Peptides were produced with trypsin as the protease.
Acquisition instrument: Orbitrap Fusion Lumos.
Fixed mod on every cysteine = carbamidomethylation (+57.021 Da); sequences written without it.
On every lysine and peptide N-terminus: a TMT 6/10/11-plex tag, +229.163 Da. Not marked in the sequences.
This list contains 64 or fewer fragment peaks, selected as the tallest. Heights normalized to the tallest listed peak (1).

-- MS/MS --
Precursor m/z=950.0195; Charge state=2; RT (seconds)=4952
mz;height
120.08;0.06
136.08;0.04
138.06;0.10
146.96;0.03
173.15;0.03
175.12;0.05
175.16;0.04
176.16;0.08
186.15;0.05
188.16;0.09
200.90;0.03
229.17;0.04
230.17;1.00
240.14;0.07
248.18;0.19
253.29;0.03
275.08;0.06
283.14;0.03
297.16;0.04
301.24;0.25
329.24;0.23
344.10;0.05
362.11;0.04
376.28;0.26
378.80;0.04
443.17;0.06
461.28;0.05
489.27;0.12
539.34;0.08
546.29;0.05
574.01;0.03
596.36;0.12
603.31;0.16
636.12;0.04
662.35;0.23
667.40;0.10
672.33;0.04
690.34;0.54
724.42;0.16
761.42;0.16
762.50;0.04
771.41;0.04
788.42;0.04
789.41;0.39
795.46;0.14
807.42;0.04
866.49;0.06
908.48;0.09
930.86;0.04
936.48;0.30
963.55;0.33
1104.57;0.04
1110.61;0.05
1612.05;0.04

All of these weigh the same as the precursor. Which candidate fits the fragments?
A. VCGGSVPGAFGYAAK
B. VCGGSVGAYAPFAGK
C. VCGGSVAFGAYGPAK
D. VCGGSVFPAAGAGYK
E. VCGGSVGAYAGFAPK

Option D, VCGGSVFPAAGAGYK. b and y ions matched: 8 for A, 8 for B, 8 for C, 17 for D and 8 for E.

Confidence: 0.99
Peak identities:
120.08	imm F
136.08	imm Y
230.17	cleaved tag
240.14	int. PAA
275.08	int. CGG
297.16	int. PAAG
301.24	a1
329.24	b1
362.11	int. CGGS
376.28	y1
461.28	a2
489.27	b2
539.34	y2
546.29	b3
596.36	y3
603.31	b4
662.35	a5
667.40	y4
672.33	b5-18
690.34	b5
724.42	y5
761.42	a6
771.41	b6-18
789.41	b6
795.46	y6
866.49	y7
908.48	a7
936.48	b7
963.55	y8
1104.57	b9
1110.61	y9